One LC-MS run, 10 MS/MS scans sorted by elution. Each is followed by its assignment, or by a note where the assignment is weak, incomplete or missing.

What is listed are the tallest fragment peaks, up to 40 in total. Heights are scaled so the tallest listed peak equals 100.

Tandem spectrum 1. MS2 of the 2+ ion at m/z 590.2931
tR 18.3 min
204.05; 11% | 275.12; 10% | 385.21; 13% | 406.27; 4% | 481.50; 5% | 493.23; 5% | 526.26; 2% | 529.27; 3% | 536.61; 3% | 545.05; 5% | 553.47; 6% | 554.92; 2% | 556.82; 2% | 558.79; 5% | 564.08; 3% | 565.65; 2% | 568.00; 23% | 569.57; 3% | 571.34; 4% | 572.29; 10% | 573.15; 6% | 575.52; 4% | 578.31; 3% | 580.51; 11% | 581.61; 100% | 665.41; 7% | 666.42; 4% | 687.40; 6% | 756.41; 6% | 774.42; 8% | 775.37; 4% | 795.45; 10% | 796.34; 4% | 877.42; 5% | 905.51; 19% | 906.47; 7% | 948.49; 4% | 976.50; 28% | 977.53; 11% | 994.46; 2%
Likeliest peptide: no peptide assigned
Measured neutral mass: 1178.572 Da

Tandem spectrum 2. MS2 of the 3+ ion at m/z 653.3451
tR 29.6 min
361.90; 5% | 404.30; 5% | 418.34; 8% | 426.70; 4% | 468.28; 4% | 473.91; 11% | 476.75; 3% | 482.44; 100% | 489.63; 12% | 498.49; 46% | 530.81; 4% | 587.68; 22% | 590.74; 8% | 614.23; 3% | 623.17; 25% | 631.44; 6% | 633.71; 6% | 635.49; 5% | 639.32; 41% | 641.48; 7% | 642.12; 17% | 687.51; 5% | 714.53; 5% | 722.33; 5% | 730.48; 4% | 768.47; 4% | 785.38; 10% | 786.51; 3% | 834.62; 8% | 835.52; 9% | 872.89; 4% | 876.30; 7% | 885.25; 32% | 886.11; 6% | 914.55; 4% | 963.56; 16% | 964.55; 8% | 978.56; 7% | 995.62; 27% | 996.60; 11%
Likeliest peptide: KRQVSPSLPDAM(ox)LEVDR selected as M+1, 0.65 / other, 0.35
Measured neutral mass: 1957.013 Da (M+1 peak)
Peak assignments: y8-H2O²⁺ at 473.91, y8²⁺ at 482.44, y10²⁺ at 587.68, b14²⁺ at 785.38, b15²⁺ at 834.62

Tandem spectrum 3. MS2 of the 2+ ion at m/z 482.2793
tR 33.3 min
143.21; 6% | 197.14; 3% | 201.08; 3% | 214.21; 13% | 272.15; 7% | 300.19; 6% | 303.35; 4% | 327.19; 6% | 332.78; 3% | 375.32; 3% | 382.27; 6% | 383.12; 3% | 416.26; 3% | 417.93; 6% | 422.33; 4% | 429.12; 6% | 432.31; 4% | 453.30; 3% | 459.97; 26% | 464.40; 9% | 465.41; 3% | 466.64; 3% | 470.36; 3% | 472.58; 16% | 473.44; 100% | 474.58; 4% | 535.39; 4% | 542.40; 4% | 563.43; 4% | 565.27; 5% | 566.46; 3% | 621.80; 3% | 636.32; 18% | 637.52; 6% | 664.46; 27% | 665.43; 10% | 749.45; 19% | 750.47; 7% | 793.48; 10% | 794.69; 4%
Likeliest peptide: (cam)-IEEIFKK, 0.85 / other, 0.15
Elemental formula: C45H74N10O13 | Monoisotopic mass: 962.5437 Da | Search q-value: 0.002 | Measured neutral mass: 962.544 Da
Peak assignments: a1 at 143.21, a2 at 272.15, b2 at 300.19, y5²⁺ at 332.78, y3 at 422.33, b3 at 429.12, precursor-H2O²⁺ at 473.44, y4 at 535.39, b4 at 542.40, y5 at 664.46, y5 13C at 665.43, y6 at 793.48

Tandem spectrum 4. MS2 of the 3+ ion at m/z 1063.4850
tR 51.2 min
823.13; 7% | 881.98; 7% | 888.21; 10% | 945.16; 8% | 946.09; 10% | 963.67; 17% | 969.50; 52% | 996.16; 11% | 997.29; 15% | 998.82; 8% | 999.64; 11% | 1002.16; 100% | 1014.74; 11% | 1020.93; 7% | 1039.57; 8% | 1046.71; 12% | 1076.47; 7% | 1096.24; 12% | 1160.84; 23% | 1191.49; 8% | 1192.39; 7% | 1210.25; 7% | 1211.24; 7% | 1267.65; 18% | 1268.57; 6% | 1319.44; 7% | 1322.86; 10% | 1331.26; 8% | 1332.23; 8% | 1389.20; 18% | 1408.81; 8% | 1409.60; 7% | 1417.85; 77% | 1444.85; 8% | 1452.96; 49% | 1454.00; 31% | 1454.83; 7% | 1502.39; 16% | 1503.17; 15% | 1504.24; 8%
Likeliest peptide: AIVAGDQN(deam)VEYKGTVWHKDC(cam)FTC(cam)SNC(cam)K, 0.40 / AIVAGDQNVEYKGTVWHKDC(cam)FTC(cam)SNC(cam)K selected as M+1, 0.25 / AIVAGDQNVEYKGTVWHKDC(cam)FTC(cam)SN(deam)C(cam)K, 0.10 / other, 0.25
Measured neutral mass: 3187.433 Da
Peak assignments, assuming the first: y21³⁺ at 888.21, y24³⁺ at 969.50, b18²⁺ at 999.64, y25³⁺ at 1002.16, y16²⁺ at 1014.74, y8 at 1076.47, y17²⁺ at 1096.24, y18²⁺ at 1160.84, y9 at 1191.49, y19²⁺ at 1210.25, y20²⁺ at 1267.65, y10 at 1319.44, y22²⁺ at 1389.20, y23²⁺ at 1417.85, y24²⁺ at 1452.96

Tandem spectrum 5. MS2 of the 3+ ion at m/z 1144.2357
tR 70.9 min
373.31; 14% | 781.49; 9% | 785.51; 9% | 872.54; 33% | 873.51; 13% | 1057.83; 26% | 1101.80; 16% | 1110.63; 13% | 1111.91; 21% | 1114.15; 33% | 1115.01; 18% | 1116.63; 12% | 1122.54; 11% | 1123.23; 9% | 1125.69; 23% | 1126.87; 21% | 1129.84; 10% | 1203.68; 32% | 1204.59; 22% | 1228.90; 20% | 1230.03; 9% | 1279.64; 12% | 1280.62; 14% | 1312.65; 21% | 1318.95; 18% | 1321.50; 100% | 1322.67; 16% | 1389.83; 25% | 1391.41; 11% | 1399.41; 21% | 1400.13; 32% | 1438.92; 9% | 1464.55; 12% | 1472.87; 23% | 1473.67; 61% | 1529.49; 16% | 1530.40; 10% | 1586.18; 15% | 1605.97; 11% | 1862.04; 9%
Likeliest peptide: C(cam)VLIFGVPSRVPKDEQGSAADSEDSPTIEAVR selected as M+1, 0.90
Elemental formula: C146H237N41O52S | Monoisotopic mass: 3428.6882 Da | Measured neutral mass: 3429.685 Da (M+1 peak)
Peak assignments: b3 at 373.31, y7 at 785.51, y8 at 872.54, y8 13C at 873.51, y30³⁺ at 1057.83, y21²⁺ or a10 at 1101.80, b21²⁺ at 1114.15, y10 at 1116.63, b10 at 1129.84, y11 at 1203.68, y11 13C at 1204.59, b11 at 1228.90, b11 13C at 1230.03, b24²⁺ at 1279.64, y12 at 1318.95, y25²⁺ at 1321.50, y13 at 1389.83, y27²⁺ at 1399.41, y28²⁺ at 1472.87, y29²⁺ at 1529.49, y30²⁺ at 1586.18, y18 at 1862.04

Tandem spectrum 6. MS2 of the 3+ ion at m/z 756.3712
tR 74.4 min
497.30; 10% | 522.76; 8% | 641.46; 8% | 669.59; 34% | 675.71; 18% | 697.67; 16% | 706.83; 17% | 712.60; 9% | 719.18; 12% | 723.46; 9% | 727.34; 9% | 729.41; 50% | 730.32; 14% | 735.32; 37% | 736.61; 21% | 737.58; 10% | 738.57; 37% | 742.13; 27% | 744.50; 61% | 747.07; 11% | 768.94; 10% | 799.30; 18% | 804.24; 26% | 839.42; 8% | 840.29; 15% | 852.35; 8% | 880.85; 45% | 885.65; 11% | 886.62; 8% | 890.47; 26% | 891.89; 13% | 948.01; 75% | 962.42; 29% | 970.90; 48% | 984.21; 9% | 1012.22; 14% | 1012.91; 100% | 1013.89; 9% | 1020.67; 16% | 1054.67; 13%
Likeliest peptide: LETYYNATEPVISFYDK(cm)R, 0.35 / other, 0.65
Measured neutral mass: 2266.092 Da
Peak assignments: b11²⁺ at 641.46, y11²⁺ at 706.83, y13²⁺ at 799.30, y14²⁺ at 880.85, y15²⁺ at 962.42, y16²⁺ at 1012.91

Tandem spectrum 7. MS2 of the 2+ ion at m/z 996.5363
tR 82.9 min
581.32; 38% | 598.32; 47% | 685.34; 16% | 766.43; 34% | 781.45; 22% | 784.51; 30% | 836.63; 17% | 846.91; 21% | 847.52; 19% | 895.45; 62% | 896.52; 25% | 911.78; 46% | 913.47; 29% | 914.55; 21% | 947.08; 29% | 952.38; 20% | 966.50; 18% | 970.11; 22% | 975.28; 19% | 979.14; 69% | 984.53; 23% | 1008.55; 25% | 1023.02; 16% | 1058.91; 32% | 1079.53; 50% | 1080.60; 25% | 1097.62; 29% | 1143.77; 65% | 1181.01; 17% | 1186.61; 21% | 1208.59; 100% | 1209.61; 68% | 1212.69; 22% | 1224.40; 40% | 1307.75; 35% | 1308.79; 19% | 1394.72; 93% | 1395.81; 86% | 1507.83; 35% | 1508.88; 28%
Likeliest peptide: AVEK(cam)LSVEALNSLTGEFK, 0.70 / other, 0.30
Measured neutral mass: 1991.058 Da
Peak assignments: y5 at 581.32, b5 at 598.32, b6 at 685.34, b7-H2O at 766.43, y7 at 781.45, b7 at 784.51, y15²⁺ at 846.91, y8 at 895.45, y16²⁺ at 911.78, b8 at 913.47, b8 13C at 914.55, b9-H2O at 966.50, b9 at 984.53, y9 at 1008.55, y10 at 1079.53, b10 at 1097.62, y11 at 1208.59, y11 13C at 1209.61, y12 at 1307.75, y12 13C at 1308.79, y13 at 1394.72, y13 13C at 1395.81, y14 at 1507.83, y14 13C at 1508.88

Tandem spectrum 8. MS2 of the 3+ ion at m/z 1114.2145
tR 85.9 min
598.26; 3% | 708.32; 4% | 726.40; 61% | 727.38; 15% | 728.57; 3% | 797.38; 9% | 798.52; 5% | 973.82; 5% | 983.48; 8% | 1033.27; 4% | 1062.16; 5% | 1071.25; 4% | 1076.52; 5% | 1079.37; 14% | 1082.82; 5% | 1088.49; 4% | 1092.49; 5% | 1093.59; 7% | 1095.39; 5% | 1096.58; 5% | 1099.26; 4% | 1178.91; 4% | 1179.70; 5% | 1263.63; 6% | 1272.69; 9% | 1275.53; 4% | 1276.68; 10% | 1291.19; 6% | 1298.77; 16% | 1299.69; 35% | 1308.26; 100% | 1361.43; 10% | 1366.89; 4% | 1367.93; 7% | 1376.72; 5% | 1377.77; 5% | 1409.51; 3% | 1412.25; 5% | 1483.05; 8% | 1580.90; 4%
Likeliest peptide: M(ox)IMTN(deam)PIATGKDPTFDTITYEWAPPGVTQK, 0.25 / MIM(ox)TN(deam)PIATGKDPTFDTITYEWAPPGVTQK, 0.15 / MIM(ox)TNPIATGKDPTFDTITYEWAPPGVTQK selected as M+1, 0.05 / other, 0.55
Measured neutral mass: 3339.622 Da
Peak assignments, assuming the first: y7-H2O at 708.32, y7 at 726.40, y7 13C at 727.38, y8 at 797.38, y8 13C at 798.52, y9 at 983.48, b21²⁺ at 1179.70, b22-H2O²⁺ at 1263.63, b22²⁺ at 1272.69, y11 at 1275.53, b23²⁺ at 1308.26, y12 at 1376.72, y12 13C at 1377.77

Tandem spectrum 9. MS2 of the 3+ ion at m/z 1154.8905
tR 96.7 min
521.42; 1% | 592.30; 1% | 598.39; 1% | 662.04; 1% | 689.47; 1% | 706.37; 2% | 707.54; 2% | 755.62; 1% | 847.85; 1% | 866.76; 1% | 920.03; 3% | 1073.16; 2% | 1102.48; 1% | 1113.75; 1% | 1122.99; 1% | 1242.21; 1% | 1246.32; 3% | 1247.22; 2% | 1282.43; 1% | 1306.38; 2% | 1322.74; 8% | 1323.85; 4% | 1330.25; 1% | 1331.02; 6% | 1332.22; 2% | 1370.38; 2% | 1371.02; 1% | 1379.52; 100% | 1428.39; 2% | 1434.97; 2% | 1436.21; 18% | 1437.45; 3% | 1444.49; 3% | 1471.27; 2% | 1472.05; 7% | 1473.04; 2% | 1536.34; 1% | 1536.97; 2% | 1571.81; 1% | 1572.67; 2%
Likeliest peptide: C(cam)C(cam)AEANPPAC(cam)YGTVLAEFQPLVEEPK(cm)NLVK, 0.30 / other, 0.70
Measured neutral mass: 3461.650 Da
Peak assignments: b6 at 706.37, y24³⁺ at 920.03, y23²⁺ at 1331.02, y24-H2O²⁺ at 1370.38, y24²⁺ at 1379.52, y12-NH3 at 1434.97, y25²⁺ at 1436.21, y26²⁺ at 1472.05

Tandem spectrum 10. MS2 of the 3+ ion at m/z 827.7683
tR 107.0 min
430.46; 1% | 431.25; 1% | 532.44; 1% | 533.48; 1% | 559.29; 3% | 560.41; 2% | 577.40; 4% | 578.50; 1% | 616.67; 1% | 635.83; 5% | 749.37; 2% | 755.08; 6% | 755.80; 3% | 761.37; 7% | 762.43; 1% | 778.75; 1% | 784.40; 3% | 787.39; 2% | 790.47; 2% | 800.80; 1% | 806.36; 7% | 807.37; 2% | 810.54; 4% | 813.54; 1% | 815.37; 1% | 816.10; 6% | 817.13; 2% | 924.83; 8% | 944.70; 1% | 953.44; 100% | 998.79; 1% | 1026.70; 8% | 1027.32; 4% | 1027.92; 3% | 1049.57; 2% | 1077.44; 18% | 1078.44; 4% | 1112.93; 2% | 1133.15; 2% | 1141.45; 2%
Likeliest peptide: LSQTFPNADFAEITK(cam)LATDLTK, 0.10 / LSQTFPNADFAEITKLATD(cam)LTK, 0.10 / LSQTFPNAD(cam)FAEITKLATDLTK, 0.10 / other, 0.70
Measured neutral mass: 2480.283 Da
Peak assignments, assuming the first: y17²⁺ or b17²⁺ at 953.44, y18²⁺ at 1026.70, y19²⁺ at 1077.44

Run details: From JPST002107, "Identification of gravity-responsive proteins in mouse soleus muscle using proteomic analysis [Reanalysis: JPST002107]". The sample comes from Mus musculus. Digest: trypsin. Acquisition: CID on LTQ Orbitrap Elite. The fragment scans are low resolution (about ±0.5 m/z).